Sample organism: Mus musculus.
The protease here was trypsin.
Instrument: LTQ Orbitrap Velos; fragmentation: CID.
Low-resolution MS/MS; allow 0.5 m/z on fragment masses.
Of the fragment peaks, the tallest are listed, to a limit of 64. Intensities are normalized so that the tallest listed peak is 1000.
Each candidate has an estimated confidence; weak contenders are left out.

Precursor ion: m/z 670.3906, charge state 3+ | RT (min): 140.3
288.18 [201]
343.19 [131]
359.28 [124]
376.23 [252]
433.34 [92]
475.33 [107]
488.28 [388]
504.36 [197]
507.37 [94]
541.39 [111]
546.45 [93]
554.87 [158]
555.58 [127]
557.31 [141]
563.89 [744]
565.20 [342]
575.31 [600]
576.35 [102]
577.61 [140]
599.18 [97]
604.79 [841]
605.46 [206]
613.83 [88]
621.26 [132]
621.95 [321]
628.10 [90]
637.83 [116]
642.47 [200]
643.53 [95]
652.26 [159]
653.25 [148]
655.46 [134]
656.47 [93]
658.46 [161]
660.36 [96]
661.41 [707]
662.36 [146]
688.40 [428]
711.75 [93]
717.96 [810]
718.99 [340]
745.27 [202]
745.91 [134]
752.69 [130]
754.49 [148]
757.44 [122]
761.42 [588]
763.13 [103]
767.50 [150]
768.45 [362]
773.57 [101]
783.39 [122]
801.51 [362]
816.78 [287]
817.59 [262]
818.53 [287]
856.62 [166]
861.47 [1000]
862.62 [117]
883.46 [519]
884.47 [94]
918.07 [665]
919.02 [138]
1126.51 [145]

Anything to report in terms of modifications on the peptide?
Yes, the peptide carries a TMT 6/10/11-plex tag on the N-terminus.

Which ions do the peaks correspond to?
* 288.18 = y2
* 343.19 = b1
* 359.28 = y3
* 488.28 = y4
* 546.45 = b9-H2O 2+
* 557.31 = y5-H2O
* 563.89 = y10 2+
* 575.31 = y5
* 576.35 = y5 M+1
* 604.79 = b10 2+
* 621.26 = y11 2+
* 655.46 = b5
* 661.41 = b11 2+
* 688.40 = y6
* 717.96 = b12 2+
* 761.42 = b13 2+
* 768.45 = b6
* 801.51 = y7
* 861.47 = b15 2+
* 883.46 = b7
* 884.47 = b7 M+1
* 918.07 = b16 2+

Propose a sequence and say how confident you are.
[TMT6plex]-LPGTGIDPEVLLSEAIR
ID confidence: very strong

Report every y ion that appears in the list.
y2, y3, y4, y5, y6, y7, y10 and y11.

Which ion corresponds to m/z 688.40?
The m/z 688.40 peak is y6, meaning the last 6 residues (LSEAIR), charge 1+.

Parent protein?
Protein O-mannosyl-transferase TMEM260 (Tmem260, Q8BMD6), residues 649 to 665.

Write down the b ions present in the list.
b1, b5, b6, b7, b10, b11, b12, b13, b15 and b16.